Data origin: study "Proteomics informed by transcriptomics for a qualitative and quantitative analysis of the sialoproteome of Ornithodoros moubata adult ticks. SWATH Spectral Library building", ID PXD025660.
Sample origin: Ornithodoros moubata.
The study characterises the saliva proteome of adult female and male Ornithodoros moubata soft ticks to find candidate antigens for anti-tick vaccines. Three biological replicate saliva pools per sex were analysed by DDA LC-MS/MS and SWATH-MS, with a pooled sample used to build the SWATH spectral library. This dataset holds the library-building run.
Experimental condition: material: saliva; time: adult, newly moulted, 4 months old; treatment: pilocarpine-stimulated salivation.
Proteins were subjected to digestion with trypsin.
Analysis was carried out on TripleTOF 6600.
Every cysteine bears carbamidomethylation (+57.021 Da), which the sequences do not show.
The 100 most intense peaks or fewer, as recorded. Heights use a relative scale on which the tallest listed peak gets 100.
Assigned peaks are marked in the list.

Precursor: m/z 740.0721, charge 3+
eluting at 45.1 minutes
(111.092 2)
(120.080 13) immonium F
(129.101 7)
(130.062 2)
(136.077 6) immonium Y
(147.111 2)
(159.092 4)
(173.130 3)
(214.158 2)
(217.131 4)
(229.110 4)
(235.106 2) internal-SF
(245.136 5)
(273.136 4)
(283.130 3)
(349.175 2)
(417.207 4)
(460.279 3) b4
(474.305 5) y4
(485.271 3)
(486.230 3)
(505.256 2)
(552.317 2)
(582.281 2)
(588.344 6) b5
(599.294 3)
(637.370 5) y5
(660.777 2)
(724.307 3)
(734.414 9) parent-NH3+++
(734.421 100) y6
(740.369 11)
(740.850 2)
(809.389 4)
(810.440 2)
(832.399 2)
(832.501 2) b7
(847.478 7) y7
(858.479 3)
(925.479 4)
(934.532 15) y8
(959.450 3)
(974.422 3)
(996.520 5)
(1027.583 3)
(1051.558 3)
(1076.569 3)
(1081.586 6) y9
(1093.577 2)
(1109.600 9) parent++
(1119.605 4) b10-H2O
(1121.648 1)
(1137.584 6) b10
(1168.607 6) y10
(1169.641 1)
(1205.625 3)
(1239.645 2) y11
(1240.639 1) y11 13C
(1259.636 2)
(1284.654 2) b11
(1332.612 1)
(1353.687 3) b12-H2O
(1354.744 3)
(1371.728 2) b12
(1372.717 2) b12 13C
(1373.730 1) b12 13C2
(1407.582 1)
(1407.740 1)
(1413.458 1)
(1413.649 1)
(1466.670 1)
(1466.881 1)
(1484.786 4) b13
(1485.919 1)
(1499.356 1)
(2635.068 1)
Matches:
  IKAFQPFFASFSLPYSVIR (firm)
Calculated monoisotopic mass: 2217.1986 Da
Precursor mass error: -1.9 ppm
Share of listed intensity explained: 62%
Organism: Ornithodoros moubata
Precursor neutral mass: 2217.194 Da
Order taken from the database: I1-F4, P6-F7, S16-R19